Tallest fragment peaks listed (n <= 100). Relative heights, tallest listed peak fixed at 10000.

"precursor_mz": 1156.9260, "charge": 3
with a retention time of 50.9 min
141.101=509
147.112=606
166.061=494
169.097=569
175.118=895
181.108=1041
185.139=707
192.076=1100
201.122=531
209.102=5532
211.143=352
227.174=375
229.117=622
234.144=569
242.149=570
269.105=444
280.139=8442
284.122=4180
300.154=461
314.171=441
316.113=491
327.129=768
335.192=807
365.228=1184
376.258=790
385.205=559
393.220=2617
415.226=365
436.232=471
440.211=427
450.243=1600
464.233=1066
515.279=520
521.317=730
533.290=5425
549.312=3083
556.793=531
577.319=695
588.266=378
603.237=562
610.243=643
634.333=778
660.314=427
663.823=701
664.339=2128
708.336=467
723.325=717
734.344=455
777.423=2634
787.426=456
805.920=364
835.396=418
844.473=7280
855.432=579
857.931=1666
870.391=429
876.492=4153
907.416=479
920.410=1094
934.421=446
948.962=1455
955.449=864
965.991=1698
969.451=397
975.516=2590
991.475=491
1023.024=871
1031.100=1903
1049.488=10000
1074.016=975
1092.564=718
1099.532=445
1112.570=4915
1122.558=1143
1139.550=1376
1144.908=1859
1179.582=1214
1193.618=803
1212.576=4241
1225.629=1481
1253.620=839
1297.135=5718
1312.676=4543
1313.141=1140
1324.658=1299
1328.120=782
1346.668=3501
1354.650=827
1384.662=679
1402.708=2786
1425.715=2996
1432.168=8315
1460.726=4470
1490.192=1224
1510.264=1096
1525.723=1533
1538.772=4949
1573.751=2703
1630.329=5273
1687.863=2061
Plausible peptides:
1. AHAIGVDLVSFDEALATADFISLHMPLTPTTSK (confidence 99%)
Modifications: none; Elemental formula: C156H246N38O49S; Theoretical neutral mass: 3467.7647 Da; Backbone bonds with an ion: 26 of 32; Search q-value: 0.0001; From protein: D-3-phosphoglycerate dehydrogenase 1, chloroplastic (PGDH1, O49485); Position in protein: 238-270; Species: Arabidopsis thaliana; Residues whose order the peaks leave open: A1-H2, F11-D12, A16-A18, F20-I21, P26-L27
Marked peaks: 147.112 = y1, 234.144 = y2, 335.192 = y3, 436.232 = y4, 533.290 = y5, 634.333 = y6, 844.473 = y8, 975.516 = y9, 1112.570 = y10, 556.793 = y10^2+, 1312.676 = y12, 1687.863 = y15, 965.991 = y18^2+, 1253.620 = y23^2+, 1297.135 = y24^2+, 1346.668 = y25^2+, 1460.726 = y27^2+, 1510.264 = y28^2+, 209.102 = b2, 280.139 = b3, 393.220 = b4, 450.243 = b5, 549.312 = b6, 664.339 = b7, 777.423 = b8, 876.492 = b9, 1225.629 = b12, 1354.650 = b13, 1425.715 = b14, 1538.772 = b15, 948.962 = b19^2+, 1122.558 = b22^2+, 1313.141 = b25^2+, 515.279 = y5-H2O, 1092.564 = b11-H2O, 181.108 = a2, 365.228 = a4, 521.317 = a6, 201.122 = internal IS, 211.143 = internal PL, 229.117 = internal DL, 242.149 = internal AIG, 269.105 = internal HM, 300.154 = internal TPT, 314.171 = internal EAL, 316.113 = internal DEA, 385.205 = internal IGVD

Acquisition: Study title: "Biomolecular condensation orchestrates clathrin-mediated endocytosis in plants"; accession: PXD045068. Sample organism: Arabidopsis thaliana. Recorded for this sample: strain: PSB-D; material: cell suspension culture. Digest: trypsin. MS used: Q Exactive.